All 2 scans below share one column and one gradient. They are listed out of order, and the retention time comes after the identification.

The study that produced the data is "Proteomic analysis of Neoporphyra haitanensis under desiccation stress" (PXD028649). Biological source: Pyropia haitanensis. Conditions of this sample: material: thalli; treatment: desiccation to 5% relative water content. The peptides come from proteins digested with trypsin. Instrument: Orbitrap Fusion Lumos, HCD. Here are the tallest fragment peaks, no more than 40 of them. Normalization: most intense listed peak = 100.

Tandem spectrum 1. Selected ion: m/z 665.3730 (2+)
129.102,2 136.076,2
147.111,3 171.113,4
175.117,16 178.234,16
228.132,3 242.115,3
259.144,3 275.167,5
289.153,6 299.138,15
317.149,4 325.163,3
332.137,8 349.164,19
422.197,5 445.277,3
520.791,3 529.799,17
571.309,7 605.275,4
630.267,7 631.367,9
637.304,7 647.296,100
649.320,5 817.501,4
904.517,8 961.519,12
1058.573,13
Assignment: LGTPGSSVSVAVQK
Confidence in the match: 0.99
Other candidates: none
Fragment annotation:
147.111	y1
275.167	y2
445.277	y4
631.367	y6
904.517	y9
961.519	y10
1058.573	y11
529.799	y11^2
171.113	b2
129.102	y1-18
520.791	y11-18^2
571.309	y12-18^2
Elution time: 20.1 minutes

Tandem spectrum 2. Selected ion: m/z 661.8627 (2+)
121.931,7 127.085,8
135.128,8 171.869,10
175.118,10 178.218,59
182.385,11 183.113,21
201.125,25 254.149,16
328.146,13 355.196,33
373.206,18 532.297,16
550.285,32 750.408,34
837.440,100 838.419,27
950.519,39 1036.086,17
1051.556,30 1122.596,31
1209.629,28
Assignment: ISATLSTVGSTSAK
Confidence in the match: 0.99
Other candidates: none
Fragment annotation:
550.285	y6
750.408	y8
837.440	y9
950.519	y10
1051.556	y11
1122.596	y12
1209.629	y13
201.125	b2
373.206	b4
183.113	b2-18
254.149	b3-18
355.196	b4-18
Elution time: 19.2 minutes